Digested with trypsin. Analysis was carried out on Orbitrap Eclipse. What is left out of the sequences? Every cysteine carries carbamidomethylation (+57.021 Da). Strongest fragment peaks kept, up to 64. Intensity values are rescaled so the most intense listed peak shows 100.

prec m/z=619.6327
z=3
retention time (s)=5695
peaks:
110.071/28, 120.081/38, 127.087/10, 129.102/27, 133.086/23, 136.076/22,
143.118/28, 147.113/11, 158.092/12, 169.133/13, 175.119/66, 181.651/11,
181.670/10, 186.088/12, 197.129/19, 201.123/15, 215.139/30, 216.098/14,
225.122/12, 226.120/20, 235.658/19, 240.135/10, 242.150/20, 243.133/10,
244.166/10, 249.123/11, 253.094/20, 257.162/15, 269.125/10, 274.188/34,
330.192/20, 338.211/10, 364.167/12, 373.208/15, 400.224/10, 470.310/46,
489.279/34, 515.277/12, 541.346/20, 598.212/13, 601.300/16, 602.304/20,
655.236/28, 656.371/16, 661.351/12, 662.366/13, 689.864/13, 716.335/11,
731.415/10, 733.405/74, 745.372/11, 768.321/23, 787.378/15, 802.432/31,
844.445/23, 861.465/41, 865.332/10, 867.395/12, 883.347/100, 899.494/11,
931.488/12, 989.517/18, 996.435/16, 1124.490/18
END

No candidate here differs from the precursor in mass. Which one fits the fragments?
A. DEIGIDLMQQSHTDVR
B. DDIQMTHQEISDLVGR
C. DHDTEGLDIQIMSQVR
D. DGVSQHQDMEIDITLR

Which one? C, DHDTEGLDIQIMSQVR.

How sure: 99%
Interpreted peaks:
175.12: y_1
274.19: y_2
489.28: y_4
733.41: y_6
861.47: y_7
253.09: b_2
598.21: b_5
655.24: b_6
768.32: b_7
883.35: b_8
996.44: b_9
1124.49: b_10
158.09: y_1-NH3
257.16: y_2-NH3
602.30: y_5-H2O
844.45: y_7-NH3
865.33: b_8-H2O
216.10: int. SQ
242.15: int. IQ
110.07: H immonium